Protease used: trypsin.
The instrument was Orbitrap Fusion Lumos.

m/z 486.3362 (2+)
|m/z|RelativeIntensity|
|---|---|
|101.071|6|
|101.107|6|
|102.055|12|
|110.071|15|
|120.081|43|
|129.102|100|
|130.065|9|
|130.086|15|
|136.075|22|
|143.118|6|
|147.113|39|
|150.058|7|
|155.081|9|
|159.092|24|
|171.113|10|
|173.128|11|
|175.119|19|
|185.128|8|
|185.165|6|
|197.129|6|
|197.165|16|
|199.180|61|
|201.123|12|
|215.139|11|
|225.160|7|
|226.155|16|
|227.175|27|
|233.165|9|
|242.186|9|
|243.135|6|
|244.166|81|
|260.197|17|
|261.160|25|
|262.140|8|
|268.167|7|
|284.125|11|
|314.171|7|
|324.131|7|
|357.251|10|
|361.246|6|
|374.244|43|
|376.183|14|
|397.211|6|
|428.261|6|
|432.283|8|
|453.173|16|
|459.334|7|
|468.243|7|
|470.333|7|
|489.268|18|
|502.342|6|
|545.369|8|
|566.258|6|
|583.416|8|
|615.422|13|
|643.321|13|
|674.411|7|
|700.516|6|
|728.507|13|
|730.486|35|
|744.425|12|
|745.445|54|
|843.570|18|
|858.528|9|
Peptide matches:
1. KLFILLPK | 0.99
Modifications: none
Calculated mass: 970.6579 Da
Error: -0.1 ppm
Matched intensity: 45%
Backbone bonds with an ion: 7 of 7
Neutral mass: 970.658 Da
Order not fixed by the main ion series: none
Ion assignments: {"y1": 147.11, "y2": 244.17, "y3": 357.25, "y4": 470.33, "y5": 583.42, "y6": 730.49, "y7": 843.57, "b2": 242.19, "b4": 502.34, "b5": 615.42, "b6": 728.51, "y1-H2O": 129.10, "y1-NH3": 130.09, "y2-H2O": 226.16, "b2-NH3": 225.16, "a1": 101.11, "a6": 700.52, "int. LFI": 374.24, "Imm-F": 120.08}